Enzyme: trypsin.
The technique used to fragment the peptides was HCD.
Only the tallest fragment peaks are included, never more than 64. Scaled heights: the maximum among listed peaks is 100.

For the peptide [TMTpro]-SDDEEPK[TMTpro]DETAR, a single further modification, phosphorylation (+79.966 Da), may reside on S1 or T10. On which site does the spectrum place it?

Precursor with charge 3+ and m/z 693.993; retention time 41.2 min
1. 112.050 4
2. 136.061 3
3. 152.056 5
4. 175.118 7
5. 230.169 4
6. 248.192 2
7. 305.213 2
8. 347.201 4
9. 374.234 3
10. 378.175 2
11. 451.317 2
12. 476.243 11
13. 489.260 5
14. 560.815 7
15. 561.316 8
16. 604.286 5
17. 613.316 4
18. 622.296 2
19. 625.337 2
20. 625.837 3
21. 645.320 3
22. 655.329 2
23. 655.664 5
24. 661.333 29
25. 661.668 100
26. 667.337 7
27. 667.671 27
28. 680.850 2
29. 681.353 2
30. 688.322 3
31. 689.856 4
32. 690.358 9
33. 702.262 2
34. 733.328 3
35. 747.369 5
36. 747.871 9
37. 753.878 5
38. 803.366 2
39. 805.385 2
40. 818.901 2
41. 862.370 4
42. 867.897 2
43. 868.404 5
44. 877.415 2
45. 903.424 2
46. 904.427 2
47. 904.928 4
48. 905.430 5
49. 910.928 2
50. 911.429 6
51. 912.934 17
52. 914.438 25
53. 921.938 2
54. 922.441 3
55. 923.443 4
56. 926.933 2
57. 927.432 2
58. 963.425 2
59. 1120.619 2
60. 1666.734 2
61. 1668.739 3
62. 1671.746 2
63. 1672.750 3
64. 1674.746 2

Looking at y4 at 476.243, y7++ at 560.815 and y10++ at 747.369, the match is with S1, not with T10. site: S1 | peptide: [TMTpro]-S[Phospho]DDEEPK[TMTpro]DETAR.

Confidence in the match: very strong
Peak labels:
y1: 175.118
cleaved tag: 305.213
y3: 347.201
y4: 476.243
b2-H3PO4: 489.260
y7++: 560.815
y7++ M+1: 561.316
b3-H3PO4: 604.286
y8++: 625.337
prec-H3PO4+++: 661.333
y9-H2O++: 680.850
y9-H2O++ M+1: 681.353
prec-NH3+++: 688.322
y9++: 689.856
b3: 702.262
b4-H3PO4: 733.328
y10++: 747.369
b8-H3PO4++: 753.878
b5-H3PO4: 862.370
y7: 1120.619